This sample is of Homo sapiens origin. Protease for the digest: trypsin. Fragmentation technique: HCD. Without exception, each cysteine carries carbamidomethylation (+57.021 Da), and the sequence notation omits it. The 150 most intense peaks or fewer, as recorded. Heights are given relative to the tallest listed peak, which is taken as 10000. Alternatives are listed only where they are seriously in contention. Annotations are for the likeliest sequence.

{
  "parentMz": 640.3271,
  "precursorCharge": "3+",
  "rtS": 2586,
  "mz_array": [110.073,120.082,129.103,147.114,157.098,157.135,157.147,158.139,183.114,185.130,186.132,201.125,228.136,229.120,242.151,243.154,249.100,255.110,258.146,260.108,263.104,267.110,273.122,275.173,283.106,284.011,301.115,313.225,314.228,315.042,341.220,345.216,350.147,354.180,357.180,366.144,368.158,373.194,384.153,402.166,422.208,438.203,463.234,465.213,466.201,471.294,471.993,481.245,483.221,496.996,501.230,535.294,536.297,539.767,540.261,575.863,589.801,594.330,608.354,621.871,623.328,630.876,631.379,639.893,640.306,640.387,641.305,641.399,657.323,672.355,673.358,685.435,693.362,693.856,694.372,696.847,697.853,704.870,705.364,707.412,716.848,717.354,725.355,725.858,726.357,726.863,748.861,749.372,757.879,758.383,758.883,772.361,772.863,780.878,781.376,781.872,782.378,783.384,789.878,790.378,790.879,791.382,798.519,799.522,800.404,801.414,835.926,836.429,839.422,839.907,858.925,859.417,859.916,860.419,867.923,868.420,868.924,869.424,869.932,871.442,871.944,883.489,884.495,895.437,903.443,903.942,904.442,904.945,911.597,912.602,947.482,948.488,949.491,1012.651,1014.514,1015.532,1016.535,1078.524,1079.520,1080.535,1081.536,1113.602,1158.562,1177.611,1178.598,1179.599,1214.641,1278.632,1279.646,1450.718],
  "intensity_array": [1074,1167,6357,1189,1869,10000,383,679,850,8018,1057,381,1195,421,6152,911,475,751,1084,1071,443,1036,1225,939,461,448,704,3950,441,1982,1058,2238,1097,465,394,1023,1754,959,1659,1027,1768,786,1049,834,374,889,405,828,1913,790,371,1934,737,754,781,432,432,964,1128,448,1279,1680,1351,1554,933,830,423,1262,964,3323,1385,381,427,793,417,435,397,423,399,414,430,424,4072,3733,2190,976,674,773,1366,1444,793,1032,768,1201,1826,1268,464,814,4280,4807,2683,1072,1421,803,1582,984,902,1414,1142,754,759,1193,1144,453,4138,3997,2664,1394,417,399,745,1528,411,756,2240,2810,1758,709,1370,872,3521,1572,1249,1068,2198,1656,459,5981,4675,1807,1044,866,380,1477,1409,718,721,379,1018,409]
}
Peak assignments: 110.073 -> imm. H | 120.082 -> imm. F | 129.103 -> y1-H2O | 147.114 -> y1 | 157.098 -> internal GV | 157.135 -> a2 | 158.139 -> a2+i | 183.114 -> internal TV-H2O | 185.130 -> b2 | 186.132 -> b2+i | 201.125 -> internal TV | 228.136 -> internal AGV | 229.120 -> internal VE | 242.151 -> b3 | 243.154 -> b3+i | 255.110 -> internal GNT-H2O | 258.146 -> y2-NH3 | 273.122 -> internal GNT | 275.173 -> y2 | 283.106 -> internal EGN-H2O | 301.115 -> internal EGN | 313.225 -> a4 | 314.228 -> a4+i | 341.220 -> b4 | 357.180 -> internal AGVE | 402.166 -> internal EGNT | 422.208 -> y3 | 471.294 -> y4-CH4SO | 535.294 -> y4 | 536.297 -> y4+i | 539.767 -> y8^2 | 608.354 -> y5-CH4SO | 672.355 -> y5 | 673.358 -> y5+i | 693.362 -> y12-CH4SO^2 | 696.847 -> y11^2 | 716.848 -> y12-NH3^2 | 717.354 -> y12-NH3^2+i | 725.355 -> y12^2 | 725.858 -> y12^2+i | 726.357 -> y12^2+2i | 726.863 -> y12^2+3i | 757.879 -> y13-CH4SO^2 | 758.383 -> y13-CH4SO^2+i | 758.883 -> y13-CH4SO^2+2i | 780.878 -> y13-H2O^2 | 781.376 -> y13-H2O^2+i | 781.872 -> y13-H2O^2+2i | 782.378 -> y13-H2O^2+3i | 783.384 -> y6-NH3 | 789.878 -> y13^2 | 790.378 -> y13^2+i | 790.879 -> y13^2+2i | 791.382 -> y13^2+3i | 835.926 -> y15-CH4SO^2 | 836.429 -> y15-CH4SO^2+i | 839.422 -> y14^2 | 858.925 -> y15-H2O^2 | 859.417 -> y15-NH3^2 | 859.916 -> y15-NH3^2+i | 860.419 -> y15-NH3^2+2i | 867.923 -> y15^2 | 868.420 -> y15^2+i | 868.924 -> y15^2+2i | 869.424 -> y15^2+3i | 871.442 -> y16-CH4SO^2 | 871.944 -> y16-CH4SO^2+i | 883.489 -> y7-CH4SO | 884.495 -> y7-CH4SO+i | 903.443 -> y16^2 | 903.942 -> y16^2+i | 904.442 -> y16^2+2i | 904.945 -> y16^2+3i | 947.482 -> y7 | 948.488 -> y7+i | 949.491 -> y7+2i | 1078.524 -> y8 | 1079.520 -> y8+i | 1214.641 -> y10-CH4SO | 1278.632 -> y10
Shortlist:
1. LAGVEGNTVMFQHLM[+15.9949]QK (0.99)
Mods: oxidation on M15
Formula: C83H135N23O25S2
Precursor mass error: +8.0 ppm
Matched intensity: 69%
Backbone bonds with an ion: 14 of 16
Residues whose order the peaks leave open: T8-V9, F11-Q12